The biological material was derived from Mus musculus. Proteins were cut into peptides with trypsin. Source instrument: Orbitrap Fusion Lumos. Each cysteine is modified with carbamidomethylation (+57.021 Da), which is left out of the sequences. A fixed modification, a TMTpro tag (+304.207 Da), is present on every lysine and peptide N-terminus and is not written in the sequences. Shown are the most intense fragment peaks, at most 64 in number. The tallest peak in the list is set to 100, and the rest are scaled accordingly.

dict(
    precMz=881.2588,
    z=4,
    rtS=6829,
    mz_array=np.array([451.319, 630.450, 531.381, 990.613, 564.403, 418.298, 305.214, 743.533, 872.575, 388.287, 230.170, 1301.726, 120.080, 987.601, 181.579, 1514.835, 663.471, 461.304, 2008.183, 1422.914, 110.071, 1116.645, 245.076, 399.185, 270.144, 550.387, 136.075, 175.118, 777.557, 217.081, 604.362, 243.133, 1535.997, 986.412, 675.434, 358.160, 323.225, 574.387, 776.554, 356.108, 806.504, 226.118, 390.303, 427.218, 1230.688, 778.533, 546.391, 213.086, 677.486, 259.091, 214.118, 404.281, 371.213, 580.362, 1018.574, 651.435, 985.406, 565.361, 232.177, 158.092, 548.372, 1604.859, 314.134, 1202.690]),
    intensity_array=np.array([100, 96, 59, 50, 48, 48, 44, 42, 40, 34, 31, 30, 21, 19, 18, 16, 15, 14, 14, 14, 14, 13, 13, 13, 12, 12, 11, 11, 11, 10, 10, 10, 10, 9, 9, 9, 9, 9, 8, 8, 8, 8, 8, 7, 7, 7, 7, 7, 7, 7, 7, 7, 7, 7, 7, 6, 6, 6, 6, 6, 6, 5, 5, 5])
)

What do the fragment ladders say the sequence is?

In neutral form, the 4+ precursor at m/z 881.2588 has a mass of 3521.006 Da.

y series, C-terminal end first, starting from the mass of water plus a proton (19.018):
y1 451.319: +432.301 = K(+304.21)
y2 564.403: +113.084 = L/I
y3 677.486: +113.083 = L/I
y4 778.533: +101.047 = T
y6 990.613: +212.080 = possibly D + P (order not shown)
y7 1422.914: +432.301 = K(+304.21)
y8 1535.997: +113.083 = L/I
y? 2008.183: +472.186 = a stretch of undetermined residues
From the last y ion to the intact peptide (MH+): 1513.83 = a stretch of undetermined residues

Stepping through the b ions from the N-terminus, beginning from a proton (1.007):
b1 418.298: +417.291 = L/I with the terminal +304.21
b2 531.381: +113.083 = L/I
b3 630.450: +99.069 = V
b4 743.533: +113.083 = L/I
b5 872.575: +129.042 = E
b6 987.601: +115.026 = D
b7 1116.645: +129.044 = E
b8 1230.688: +114.043 = N
b9 1301.726: +71.038 = A
b11 1514.835: +213.109 = possibly G + R, or N + V (order not shown)

Together the steps give LLVLEDENA[gap 213.109][gap 472.186]LK[gap 212.080]TLLK, with each open stretch written as its mass. Each L may be isoleucine.

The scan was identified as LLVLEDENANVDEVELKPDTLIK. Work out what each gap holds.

The gap of 213.109 is NV, calculated 213.111.
The gap of 472.186 is DEVE, calculated 472.181.
The gap of 212.080 is PD, calculated 212.080.
Calculated mass 3521.006 Da; observed 3521.006 Da.

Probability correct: 0.99
Identified fragments:
451.32 y1
564.40 y2
677.49 y3
778.53 y4
990.61 y6
1422.91 y7
1536.00 y8
2008.18 y12
418.30 b1
531.38 b2
630.45 b3
743.53 b4
872.58 b5
987.60 b6
1116.65 b7
1230.69 b8
1301.73 b9
1514.84 b11
546.39 y2-H2O
390.30 a1
1202.69 a8
213.09 internal-PD
214.12 internal-NV
217.08 internal-DT
243.13 internal-LE
245.08 internal-ED
314.13 internal-PDT
358.16 internal-LED
427.22 internal-PDTL
675.43 internal-ELK
305.21 tag ion